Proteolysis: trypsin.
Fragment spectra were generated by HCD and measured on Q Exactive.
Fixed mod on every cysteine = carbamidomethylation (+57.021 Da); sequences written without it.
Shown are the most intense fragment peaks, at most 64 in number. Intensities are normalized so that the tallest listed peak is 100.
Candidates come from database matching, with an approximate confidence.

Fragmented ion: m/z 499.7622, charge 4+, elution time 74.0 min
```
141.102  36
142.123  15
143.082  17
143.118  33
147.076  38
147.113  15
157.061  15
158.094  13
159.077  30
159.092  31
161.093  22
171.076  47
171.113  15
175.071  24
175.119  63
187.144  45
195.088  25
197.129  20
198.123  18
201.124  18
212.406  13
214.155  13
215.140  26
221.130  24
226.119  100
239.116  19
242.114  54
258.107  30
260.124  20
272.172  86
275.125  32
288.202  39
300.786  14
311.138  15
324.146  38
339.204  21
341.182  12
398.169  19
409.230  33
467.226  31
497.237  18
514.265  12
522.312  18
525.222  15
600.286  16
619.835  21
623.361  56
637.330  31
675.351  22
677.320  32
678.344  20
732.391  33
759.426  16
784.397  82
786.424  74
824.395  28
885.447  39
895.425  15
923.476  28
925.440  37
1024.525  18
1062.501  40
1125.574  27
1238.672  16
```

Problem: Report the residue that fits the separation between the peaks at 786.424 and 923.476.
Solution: Gap of 137.052 observed, consistent with residue mass 137.059 for histidine (H).

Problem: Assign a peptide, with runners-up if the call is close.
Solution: SSTSAVPQITTHYTIHPR, 99%

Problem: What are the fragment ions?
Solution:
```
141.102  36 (none)
142.123  15 (none)
143.082  17 (none)
143.118  33 (none)
147.076  38 (a_2)
147.113  15 (none)
157.061  15 (b_2-H2O)
158.094  13 (y_1-NH3)
159.077  30 (none)
159.092  31 (none)
161.093  22 (none)
171.076  47 (none)
171.113  15 (none)
175.071  24 (b_2)
175.119  63 (y_1)
187.144  45 (none)
195.088  25 (none)
197.129  20 (none)
198.123  18 (none)
201.124  18 (none)
212.406  13 (none)
214.155  13 (none)
215.140  26 (none)
221.130  24 (none)
226.119  100 (none)
239.116  19 (none)
242.114  54 (TSA-H2O internal)
258.107  30 (b_3-H2O)
260.124  20 (TSA internal)
272.172  86 (y_2)
275.125  32 (none)
288.202  39 (none)
300.786  14 (none)
311.138  15 (none)
324.146  38 (none)
339.204  21 (PQI internal)
341.182  12 (none)
398.169  19 (none)
409.230  33 (y_3)
467.226  31 (none)
497.237  18 (none)
514.265  12 (none)
522.312  18 (y_4)
525.222  15 (none)
600.286  16 (none)
619.835  21 (y_10++)
623.361  56 (y_5)
637.330  31 (none)
675.351  22 (y_11-NH3++)
677.320  32 (none)
678.344  20 (b_13-H2O++)
732.391  33 (y_12++)
759.426  16 (none)
784.397  82 (none)
786.424  74 (y_6)
824.395  28 (none)
885.447  39 (none)
895.425  15 (none)
923.476  28 (y_7)
925.440  37 (none)
1024.525  18 (y_8)
1062.501  40 (none)
1125.574  27 (y_9)
1238.672  16 (y_10)
```

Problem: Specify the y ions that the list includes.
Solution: y1, y2, y3, y4, y5, y6, y7, y8, y9, y10 and y12.